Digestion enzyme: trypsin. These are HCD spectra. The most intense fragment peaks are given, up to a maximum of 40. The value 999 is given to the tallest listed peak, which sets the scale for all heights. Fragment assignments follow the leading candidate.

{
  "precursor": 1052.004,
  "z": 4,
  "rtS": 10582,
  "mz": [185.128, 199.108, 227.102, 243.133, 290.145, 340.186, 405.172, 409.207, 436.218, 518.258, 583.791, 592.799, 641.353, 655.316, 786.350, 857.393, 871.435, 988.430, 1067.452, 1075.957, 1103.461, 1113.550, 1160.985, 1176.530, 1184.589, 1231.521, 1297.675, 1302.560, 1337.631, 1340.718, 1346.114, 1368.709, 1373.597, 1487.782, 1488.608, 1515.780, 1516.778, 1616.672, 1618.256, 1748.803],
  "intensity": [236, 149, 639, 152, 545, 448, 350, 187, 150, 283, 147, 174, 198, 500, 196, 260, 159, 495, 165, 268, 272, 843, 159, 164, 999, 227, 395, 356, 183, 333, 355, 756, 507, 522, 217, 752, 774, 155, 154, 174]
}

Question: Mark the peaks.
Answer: 290.145 -> y2 +DR; 405.172 -> y3 +D; 518.258 -> y4 +I; 655.316 -> y5 +H; 786.350 -> y6 +M; 857.393 -> y7 +A; 988.430 -> y8 +M; 1103.461 -> y9 +D; 1231.521 -> y10 +Q; 1302.560 -> y11 +A; 1373.597 -> y12 +A; 1488.608 -> y13 +D; 1616.672 -> y14 +Q; 1075.957 -> y19²⁺; 185.128 -> b2 +AI; 1113.550 -> b11; 1184.589 -> b12 +A; 592.799 -> b12²⁺; 1297.675 -> b13 +I; 1368.709 -> b14 +A; 1515.780 -> b15 +F; 871.435 -> b17²⁺ +PE; 1067.452 -> y19-NH3²⁺; 583.791 -> b12-H2O²⁺; 1340.718 -> a14; 1487.782 -> a15; 199.108 -> int PE-CO; 227.102 -> int PE; 243.133 -> int IE; 340.186 -> int PEL; 641.353 -> int PELSLT; 1516.778 -> b15 M+1

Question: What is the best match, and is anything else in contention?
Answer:
1) AIETAIRDGADAIAFPELSLTGYNVQDAAQDMAMHIDDR - 0.99

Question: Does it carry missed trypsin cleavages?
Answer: Total missed: 1 (after R7).